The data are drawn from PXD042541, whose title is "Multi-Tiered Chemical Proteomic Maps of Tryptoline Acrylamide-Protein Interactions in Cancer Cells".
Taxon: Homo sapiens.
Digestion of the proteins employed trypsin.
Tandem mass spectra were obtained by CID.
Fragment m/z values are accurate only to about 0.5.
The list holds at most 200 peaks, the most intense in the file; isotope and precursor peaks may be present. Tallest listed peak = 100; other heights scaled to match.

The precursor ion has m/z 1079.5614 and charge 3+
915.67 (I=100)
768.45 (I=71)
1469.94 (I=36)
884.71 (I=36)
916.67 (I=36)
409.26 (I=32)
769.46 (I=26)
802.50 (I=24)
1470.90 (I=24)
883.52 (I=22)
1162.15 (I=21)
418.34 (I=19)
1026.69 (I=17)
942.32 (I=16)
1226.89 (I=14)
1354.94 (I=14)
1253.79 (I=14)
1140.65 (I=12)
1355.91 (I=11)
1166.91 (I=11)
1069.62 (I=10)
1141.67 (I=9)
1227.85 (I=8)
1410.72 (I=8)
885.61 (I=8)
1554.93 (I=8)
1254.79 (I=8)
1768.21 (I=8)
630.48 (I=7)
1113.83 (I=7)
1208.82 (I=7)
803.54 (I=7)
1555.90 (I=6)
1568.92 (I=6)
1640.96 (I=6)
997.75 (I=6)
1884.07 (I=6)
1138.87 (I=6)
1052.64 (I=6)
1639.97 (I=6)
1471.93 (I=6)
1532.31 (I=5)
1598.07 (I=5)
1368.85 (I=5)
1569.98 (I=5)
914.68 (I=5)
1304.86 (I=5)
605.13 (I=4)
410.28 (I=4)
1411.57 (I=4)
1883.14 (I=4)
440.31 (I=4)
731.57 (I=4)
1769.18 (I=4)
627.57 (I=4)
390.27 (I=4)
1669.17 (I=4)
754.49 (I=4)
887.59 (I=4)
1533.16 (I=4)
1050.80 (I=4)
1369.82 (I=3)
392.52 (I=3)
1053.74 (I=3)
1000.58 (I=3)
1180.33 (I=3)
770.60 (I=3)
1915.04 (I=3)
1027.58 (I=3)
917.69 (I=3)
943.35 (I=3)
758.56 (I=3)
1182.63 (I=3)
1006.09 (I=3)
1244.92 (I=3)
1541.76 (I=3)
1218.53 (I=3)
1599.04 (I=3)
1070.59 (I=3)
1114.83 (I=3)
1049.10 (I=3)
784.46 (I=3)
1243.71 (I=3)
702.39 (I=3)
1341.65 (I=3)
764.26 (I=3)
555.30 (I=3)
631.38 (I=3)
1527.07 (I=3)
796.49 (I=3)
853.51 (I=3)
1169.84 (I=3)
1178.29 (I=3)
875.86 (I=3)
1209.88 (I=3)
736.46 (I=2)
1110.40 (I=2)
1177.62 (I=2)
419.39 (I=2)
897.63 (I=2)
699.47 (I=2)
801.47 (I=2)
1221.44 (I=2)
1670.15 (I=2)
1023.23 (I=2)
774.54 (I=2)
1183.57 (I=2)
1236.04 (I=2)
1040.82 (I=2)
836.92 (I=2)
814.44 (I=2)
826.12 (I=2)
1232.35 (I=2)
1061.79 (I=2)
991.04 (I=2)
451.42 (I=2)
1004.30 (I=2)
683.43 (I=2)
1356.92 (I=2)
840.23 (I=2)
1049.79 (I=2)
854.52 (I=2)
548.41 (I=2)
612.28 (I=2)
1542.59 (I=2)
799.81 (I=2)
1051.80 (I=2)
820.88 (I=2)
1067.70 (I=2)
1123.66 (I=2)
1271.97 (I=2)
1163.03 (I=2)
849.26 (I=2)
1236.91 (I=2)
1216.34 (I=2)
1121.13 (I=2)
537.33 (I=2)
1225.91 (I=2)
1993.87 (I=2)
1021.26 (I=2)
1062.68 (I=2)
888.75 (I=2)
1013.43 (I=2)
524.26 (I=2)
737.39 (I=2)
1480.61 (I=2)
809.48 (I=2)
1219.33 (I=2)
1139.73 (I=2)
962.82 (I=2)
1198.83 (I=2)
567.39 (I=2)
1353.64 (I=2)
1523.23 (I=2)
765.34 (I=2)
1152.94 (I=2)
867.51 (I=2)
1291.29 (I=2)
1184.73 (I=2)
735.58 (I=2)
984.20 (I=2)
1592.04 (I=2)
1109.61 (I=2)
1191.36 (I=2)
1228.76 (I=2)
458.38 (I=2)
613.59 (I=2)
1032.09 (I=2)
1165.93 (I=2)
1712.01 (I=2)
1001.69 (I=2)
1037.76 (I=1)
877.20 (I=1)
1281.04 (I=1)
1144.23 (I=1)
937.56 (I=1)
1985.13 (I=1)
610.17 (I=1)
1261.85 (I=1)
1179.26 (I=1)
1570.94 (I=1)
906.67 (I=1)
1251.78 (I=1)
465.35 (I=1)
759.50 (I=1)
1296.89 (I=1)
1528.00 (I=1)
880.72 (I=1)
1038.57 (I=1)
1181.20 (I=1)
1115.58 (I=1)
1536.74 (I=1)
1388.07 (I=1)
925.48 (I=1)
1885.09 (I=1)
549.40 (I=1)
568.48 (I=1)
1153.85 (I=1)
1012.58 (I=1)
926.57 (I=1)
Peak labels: 409.26 is y3 +PHR; 768.45 is y6 +PFD; 883.52 is y7 +D; 1069.62 is y8 +W; 1140.65 is y9 +A; 1368.85 is y11 +DL; 1568.92 is y13 +VT; 1639.97 is y14 +A; 942.32 is y17++ +N(deam)GA; 1006.09 is y18++ +Q; 418.34 is b1 +(tmtpro)-L; 630.48 is b3 +PD; 731.57 is b4 +T; 802.50 is b5 +A; 915.67 is b6 +L; 1113.83 is b8 +PT; 1226.89 is b9 +L; 1354.94 is b10 +Q; 1469.94 is b11 +N(deam); 1527.07 is b12 +G; 1598.07 is b13 +A; 1669.17 is b14 +A; 897.63 is b6-H2O; 1208.82 is b9-H2O; 884.71 is y16++ or b15++; 1253.79 is y10 or y23++; 410.28 is y3 M+1; 419.39 is b1 M+1; 631.38 is b3 M+1; 769.46 is y6 M+1; 803.54 is b5 M+1; 916.67 is b6 M+1; 1070.59 is y8 M+1; 1114.83 is b8 M+1; 1141.67 is y9 M+1; 1209.88 is b9-H2O M+1; 1227.85 is b9 M+1; 1355.91 is b10 M+1; 1369.82 is y11 M+1; 1470.90 is b11 M+1; 1528.00 is b12 M+1; 1569.98 is y13 M+1; 1599.04 is b13 M+1; 1670.15 is b14 M+1
Peptide: (tmtpro)-LPDTALPTLQN(deam)GAAVTDLAWDPFDPHR (0.90)
Modifications: a TMTpro tag on the N-terminus and deamidation on N11 | Mass error: +4.6 ppm | Explained intensity: 59% | Cleavages seen: 18 of 26 | Protein match: Coronin-7 (CORO7, P57737) | Residues: 533-559 | Protein's organism: Homo sapiens | Observed mass: 3235.662 Da | Order not shown by the fragments: P2-D3, P7-T8, V15-T16, D17-L18, P22-D24, P25-R27